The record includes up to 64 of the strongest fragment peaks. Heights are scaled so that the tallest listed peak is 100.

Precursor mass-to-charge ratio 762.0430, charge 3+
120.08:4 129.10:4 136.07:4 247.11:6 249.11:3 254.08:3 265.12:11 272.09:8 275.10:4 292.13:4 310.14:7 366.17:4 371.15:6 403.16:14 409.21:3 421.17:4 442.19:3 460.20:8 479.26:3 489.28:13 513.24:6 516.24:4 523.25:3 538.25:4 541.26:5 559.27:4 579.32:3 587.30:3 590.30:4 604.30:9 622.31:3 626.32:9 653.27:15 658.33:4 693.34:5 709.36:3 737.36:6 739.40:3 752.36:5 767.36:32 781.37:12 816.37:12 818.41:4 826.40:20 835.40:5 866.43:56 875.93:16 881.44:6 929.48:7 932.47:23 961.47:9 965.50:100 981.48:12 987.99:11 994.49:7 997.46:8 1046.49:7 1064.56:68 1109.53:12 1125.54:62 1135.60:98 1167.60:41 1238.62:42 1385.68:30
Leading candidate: EYQIVEHFLGSSLKDEVM[Dioxidation]K
P(correct): 90%
Elemental formula: C101H158N24O34S | Error: -0.9 ppm | Bonds covered: 12 of 18 | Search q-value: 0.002 | Source protein: Small ribosomal subunit protein uS5 (PPAR00522_LOCUS13820, A0A7S0V6W1) | Position in protein: 69-87 | Order not shown by the fragments: E1-Q3, E6-H7, G10-S11, S12-L13, M18-K19
Identified fragments:
- Imm-F, 120.08
- y1-H2O, 129.10
- Imm-Y, 136.07
- a2, 265.12
- b2-H2O, 275.10
- y2-H2O, 292.13
- y2, 310.14
- internal-VEH, 366.17
- b3-H2O, 403.16
- y3, 409.21
- b3, 421.17
- internal-IVEH, 479.26
- internal-VEHF, 513.24
- b4-H2O, 516.24
- y4, 538.25
- y5, 653.27
- y6, 781.37
- y14²⁺, 826.40
- y15²⁺, 875.93
- y16²⁺, 932.47
- y8, 981.48
- b17²⁺, 987.99
- b8, 1046.49
- y10, 1125.54
- y11, 1238.62
- y12, 1385.68

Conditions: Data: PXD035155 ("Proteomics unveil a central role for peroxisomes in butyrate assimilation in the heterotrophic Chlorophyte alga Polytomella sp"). The sample was obtained from Polytomella sp. SAG 198.80. For digestion, trypsin was used. The instrument was Q Exactive HF.